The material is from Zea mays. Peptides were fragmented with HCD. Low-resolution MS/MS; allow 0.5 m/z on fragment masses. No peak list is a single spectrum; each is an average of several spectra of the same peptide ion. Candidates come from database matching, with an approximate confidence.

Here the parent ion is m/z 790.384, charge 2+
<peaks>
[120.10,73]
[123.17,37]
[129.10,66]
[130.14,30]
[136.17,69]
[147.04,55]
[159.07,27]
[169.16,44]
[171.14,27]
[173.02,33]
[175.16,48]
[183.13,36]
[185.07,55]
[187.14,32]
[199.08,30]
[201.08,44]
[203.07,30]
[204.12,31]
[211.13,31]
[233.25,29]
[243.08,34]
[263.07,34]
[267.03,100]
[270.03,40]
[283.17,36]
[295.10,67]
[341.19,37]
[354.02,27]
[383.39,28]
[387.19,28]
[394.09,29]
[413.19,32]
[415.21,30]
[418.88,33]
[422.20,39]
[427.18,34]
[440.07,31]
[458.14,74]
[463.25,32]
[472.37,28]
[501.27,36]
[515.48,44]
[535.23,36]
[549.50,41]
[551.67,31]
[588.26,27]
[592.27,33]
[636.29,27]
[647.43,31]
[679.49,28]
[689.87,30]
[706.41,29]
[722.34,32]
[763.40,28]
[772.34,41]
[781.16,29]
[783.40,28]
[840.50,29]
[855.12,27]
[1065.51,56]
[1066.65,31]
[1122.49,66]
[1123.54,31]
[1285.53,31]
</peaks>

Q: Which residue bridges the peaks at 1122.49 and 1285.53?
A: The peaks are 163.04 apart, matching tyrosine (Y) with residue mass 163.06.

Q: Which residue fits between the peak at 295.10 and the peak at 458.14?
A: Gap 163.04: tyrosine (Y), residue mass 163.06.

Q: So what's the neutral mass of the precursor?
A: 1578.753 Da, found by subtracting 1.00728 from the m/z and multiplying the difference by 2.

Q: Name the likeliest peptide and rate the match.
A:
#1 M(+15.99)FYGPGAAYALFAGK, 99%

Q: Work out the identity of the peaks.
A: 129.10 -> y1-H2O, 136.17 -> immonium Y, 147.04 -> y1, 204.12 -> y2, 267.03 -> a2, 295.10 -> b2, 422.20 -> y4, 458.14 -> b3, 535.23 -> y5, 588.26 -> y6-H2O, 781.16 -> prec-H2O(2+), 783.40 -> a8, 840.50 -> y8, 1065.51 -> y11, 1066.65 -> y11 iso1, 1122.49 -> y12, 1123.54 -> y12 iso1, 1285.53 -> y13

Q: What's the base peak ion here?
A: m/z 267.03 is labelled a2, which refers to the first 2 residues (MF), charge 1+, minus CO.

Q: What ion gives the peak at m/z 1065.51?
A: The ion observed at m/z 1065.51 is y11. It represents the last 11 residues (PGAAYALFAGK), charge 1+.